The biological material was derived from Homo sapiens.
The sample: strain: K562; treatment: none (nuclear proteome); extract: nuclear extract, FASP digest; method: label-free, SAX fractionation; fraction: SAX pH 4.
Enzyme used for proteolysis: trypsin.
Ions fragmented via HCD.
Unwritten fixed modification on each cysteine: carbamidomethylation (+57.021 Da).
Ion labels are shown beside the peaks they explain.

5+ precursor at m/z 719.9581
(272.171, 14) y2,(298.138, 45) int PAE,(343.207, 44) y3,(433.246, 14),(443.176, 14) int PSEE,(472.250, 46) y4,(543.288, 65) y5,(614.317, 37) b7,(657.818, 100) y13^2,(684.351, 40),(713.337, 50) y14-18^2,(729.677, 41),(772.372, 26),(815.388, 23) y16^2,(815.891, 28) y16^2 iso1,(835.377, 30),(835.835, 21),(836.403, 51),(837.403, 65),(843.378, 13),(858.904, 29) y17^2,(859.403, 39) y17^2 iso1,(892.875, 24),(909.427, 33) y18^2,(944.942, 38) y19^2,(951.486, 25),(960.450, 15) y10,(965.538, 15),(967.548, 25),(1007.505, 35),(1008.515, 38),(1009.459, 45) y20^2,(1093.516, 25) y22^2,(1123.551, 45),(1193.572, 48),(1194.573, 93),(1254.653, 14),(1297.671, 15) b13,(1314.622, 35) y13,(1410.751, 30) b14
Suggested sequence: GVSEAAVLKPSEELPAEATSSVEPEKDSGSAAEAPR [90%]
Mods: none
Elemental formula: C151H247N41O60
Calculated mass: 3594.7537 Da
Error: +0.1 ppm
Precursor neutral mass: 3594.754 Da
Order not shown by the fragments: G1-V7, L8-E13, P15-A16, S21-E23, P24-K26, D27-A31, P35-R36